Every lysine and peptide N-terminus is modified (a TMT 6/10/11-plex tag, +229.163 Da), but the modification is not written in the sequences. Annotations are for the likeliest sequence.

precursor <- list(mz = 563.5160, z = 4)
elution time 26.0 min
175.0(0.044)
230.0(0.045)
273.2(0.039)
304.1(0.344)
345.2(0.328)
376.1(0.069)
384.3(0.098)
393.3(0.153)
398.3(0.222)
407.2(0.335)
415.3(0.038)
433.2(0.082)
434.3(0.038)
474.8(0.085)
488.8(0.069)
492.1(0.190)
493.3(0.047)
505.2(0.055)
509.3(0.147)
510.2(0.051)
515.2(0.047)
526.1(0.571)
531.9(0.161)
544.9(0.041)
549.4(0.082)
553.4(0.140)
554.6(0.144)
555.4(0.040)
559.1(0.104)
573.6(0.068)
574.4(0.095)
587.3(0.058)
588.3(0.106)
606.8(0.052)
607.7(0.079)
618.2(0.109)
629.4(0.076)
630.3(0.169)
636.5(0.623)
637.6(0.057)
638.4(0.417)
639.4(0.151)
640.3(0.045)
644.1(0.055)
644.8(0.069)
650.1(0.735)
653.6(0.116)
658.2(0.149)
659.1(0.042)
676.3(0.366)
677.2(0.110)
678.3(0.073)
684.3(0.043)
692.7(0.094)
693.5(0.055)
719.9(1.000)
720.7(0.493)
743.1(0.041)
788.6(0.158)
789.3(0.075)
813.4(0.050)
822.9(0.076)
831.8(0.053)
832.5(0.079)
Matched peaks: y_2 at 304.1; y_3 at 433.2; y_8²⁺ at 509.3; y_10²⁺ at 638.4; y_11²⁺ at 719.9; y_12²⁺ at 788.6; y_13²⁺ at 831.8; y_15³⁺ at 636.5; b_1 at 345.2; b_2 at 492.1; b_4 at 676.3; b_5 at 813.4; b_5²⁺ at 407.2; b_6²⁺ at 488.8; b_7²⁺ at 553.4; b_8²⁺ at 618.2; b_9²⁺ at 653.6; b_14³⁺ at 650.1; y_3-H2O at 415.3; y_12³⁺ or b_11³⁺ at 526.1; p-H2O⁴⁺ at 559.1; b_2 M+1 at 493.3
Putative peptide: DFPSHYEEALRDEEER (confidence 0.99)
Calculated monoisotopic mass: 2250.0392 Da | Mass error: -1.9 ppm | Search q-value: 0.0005 | Neutral mass: 2250.035 Da

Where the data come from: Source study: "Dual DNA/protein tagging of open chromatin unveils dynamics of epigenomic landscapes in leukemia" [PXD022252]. Sample source (organism): Homo sapiens. Sample conditions: material: nuclear lysate; extract: streptavidin enrichment of biotin-tagged chromatin proteins. Cleavage enzyme: trypsin. Fragmentation: CID; instrument: LTQ Orbitrap. Fragment masses are of low resolution, good to about 0.5 m/z.